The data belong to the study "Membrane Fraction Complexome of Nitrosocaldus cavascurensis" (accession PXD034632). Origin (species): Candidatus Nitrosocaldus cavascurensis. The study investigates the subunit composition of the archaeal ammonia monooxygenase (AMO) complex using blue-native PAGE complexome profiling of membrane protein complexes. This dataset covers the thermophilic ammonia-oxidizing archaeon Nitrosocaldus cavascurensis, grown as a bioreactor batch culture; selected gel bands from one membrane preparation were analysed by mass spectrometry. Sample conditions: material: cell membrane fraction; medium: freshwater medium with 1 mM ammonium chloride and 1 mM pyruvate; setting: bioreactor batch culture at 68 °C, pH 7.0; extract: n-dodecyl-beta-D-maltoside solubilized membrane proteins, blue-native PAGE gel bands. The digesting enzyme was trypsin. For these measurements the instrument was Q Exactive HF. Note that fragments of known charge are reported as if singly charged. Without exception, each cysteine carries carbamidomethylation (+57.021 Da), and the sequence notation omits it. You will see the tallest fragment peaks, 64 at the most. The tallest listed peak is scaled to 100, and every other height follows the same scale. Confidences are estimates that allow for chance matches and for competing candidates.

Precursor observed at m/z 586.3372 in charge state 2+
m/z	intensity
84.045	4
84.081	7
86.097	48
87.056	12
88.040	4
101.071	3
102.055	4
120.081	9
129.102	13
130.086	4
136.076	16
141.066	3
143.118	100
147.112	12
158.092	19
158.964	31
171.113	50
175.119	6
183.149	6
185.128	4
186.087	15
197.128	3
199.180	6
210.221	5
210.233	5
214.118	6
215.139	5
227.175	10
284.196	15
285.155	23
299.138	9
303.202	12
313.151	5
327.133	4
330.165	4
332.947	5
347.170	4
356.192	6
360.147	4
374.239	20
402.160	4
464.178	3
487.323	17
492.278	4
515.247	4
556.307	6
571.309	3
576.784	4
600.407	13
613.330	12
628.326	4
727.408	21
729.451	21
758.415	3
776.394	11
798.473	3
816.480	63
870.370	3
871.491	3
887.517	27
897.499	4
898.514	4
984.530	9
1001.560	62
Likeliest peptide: AVNASEILAGVK
Probability: 99%
Modifications: none | Calculated mass: 1170.6608 Da | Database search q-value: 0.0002 | Protein: Iron-sulfur cluster carrier protein (mrp, A0A2K5AR03) | Position in protein: 84-95 | Taxon: Candidatus Nitrosocaldus | Precursor neutral mass: 1170.660 Da
Fragment matches:
84.045	4	Imm-E-H2O
84.081	7	Imm-K-NH3
86.097	48	Imm-L/I
87.056	12	Imm-N
88.040	4	unknown
101.071	3	unknown
102.055	4	Imm-E
120.081	9	unknown
129.102	13	y1-H2O+
130.086	4	y1-NH3+
136.076	16	unknown
141.066	3	unknown
143.118	100	a2+
147.112	12	y1+
158.092	19	internal NA-CO
158.964	31	unknown
171.113	50	b2+
175.119	6	unknown
183.149	6	unknown
185.128	4	internal LA
186.087	15	internal NA
197.128	3	unknown
199.180	6	internal IL-CO
210.221	5	unknown
210.233	5	unknown
214.118	6	internal VN
215.139	5	unknown
227.175	10	internal IL
284.196	15	unknown
285.155	23	b3+
299.138	9	unknown
303.202	12	y3+
313.151	5	unknown
327.133	4	unknown
330.165	4	internal SEI
332.947	5	unknown
347.170	4	unknown
356.192	6	b4+
360.147	4	unknown
374.239	20	y4+
402.160	4	internal NASE
464.178	3	unknown
487.323	17	y5+
492.278	4	y10-H2O++
515.247	4	unknown
556.307	6	unknown
571.309	3	unknown
576.784	4	unknown
600.407	13	y6+
613.330	12	unknown
628.326	4	unknown
727.408	21	unknown
729.451	21	y7+
758.415	3	unknown
776.394	11	unknown
798.473	3	y8-H2O+
816.480	63	y8+
870.370	3	unknown
871.491	3	unknown
887.517	27	y9+
897.499	4	unknown
898.514	4	unknown
984.530	9	y10-NH3+
1001.560	62	y10+